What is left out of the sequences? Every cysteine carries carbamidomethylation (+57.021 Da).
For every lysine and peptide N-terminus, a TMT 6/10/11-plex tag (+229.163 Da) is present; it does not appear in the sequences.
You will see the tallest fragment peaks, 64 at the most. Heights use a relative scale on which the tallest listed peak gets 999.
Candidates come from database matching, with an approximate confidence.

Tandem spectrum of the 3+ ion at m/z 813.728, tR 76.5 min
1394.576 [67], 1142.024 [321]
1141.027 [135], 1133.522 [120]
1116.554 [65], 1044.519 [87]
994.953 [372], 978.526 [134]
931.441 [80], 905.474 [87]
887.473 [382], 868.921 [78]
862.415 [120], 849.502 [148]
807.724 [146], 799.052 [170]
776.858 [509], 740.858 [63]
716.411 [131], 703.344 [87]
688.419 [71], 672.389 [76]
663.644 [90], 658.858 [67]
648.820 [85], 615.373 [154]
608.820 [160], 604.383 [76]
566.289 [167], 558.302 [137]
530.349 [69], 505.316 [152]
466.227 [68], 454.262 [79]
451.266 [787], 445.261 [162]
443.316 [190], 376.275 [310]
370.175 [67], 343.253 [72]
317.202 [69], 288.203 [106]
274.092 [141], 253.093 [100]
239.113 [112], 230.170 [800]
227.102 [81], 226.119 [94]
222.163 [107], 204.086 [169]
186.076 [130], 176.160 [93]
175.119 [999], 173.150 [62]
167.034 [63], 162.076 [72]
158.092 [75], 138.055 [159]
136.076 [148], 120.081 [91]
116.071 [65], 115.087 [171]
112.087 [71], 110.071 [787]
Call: GGTLGTPQSGSENDALHDYLR plus a sodium ion in place of a proton (+21.982 Da), site not determined (confidence 0.90)
Protein: C-type lectin domain family 3 member B (CLEC3B, A0A8C0N269)
Protein positions: 102-122
Neutral mass: 2438.162 Da
Marked peaks: y(1) at 175.119, y(2) at 288.203, y(3) at 451.266, y(4) at 566.289, y(5) at 703.344, y(7) at 887.473, y(9) at 1116.554, b(3) at 445.261, b(5) at 615.373, b(6) at 716.411, b(18)²⁺ at 994.953, y(1)-NH3 at 158.092, y(12)-NH3 at 1394.576, a(6) at 688.419, p-H2O³⁺ at 807.724, int PQ at 226.119, int HD at 253.093, int PQSG at 370.175, imm. H at 110.071, imm. R-NH3 at 112.087, imm. Y at 136.076, intact tag at 230.170

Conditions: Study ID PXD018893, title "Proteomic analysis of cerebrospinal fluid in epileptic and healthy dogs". The sample material stems from Canis lupus familiaris. The sample: material: cerebrospinal fluid. Digestion of the proteins employed trypsin. Instrument used: Q Exactive Plus.